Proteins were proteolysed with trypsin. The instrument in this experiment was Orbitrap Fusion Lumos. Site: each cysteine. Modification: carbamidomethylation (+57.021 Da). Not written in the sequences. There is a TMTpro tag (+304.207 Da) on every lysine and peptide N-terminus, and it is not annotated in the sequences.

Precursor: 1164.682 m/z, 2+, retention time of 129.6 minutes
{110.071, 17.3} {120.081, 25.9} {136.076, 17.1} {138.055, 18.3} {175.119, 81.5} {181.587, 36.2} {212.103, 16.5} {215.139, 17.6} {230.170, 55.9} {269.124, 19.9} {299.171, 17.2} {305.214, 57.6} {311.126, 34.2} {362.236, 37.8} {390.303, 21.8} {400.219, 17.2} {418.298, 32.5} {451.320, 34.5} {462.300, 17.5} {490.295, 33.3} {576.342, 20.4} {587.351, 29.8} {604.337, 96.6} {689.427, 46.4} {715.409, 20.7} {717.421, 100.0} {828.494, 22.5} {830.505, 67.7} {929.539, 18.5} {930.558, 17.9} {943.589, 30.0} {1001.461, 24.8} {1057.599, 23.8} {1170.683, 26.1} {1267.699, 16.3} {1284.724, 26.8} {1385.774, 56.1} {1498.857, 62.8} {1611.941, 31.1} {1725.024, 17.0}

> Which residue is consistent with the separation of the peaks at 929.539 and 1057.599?
The gap equals 128.060 and corresponds to glutamine (Q), which has a residue mass of 128.059.

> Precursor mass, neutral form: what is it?
From (m/z − 1.00728) × 2 we get 2327.349 Da.

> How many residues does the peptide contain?
Residue count: 18.

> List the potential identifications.
GQNLLLTNLQTIQGILER (99%)

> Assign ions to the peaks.
175.119 y1+
587.351 y5+
715.409 y6+
828.494 y7+
929.539 y8+
1057.599 y9+
1170.683 y10+
1284.724 y11+
1385.774 y12+
1498.857 y13+
1611.941 y14+
1725.024 y15+
362.236 b1+
490.295 b2+
604.337 b3+
717.421 b4+
830.505 b5+
943.589 b6+
400.219 y3-NH3+
1267.699 y11-NH3+
462.300 a2+
576.342 a3+
689.427 a4+
215.139 internal-LT
299.171 internal-IQG
305.214 tag ion

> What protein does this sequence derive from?
Nucleoprotein TPR (Tpr, F6ZDS4), residues 885 to 902.

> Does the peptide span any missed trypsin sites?
None present.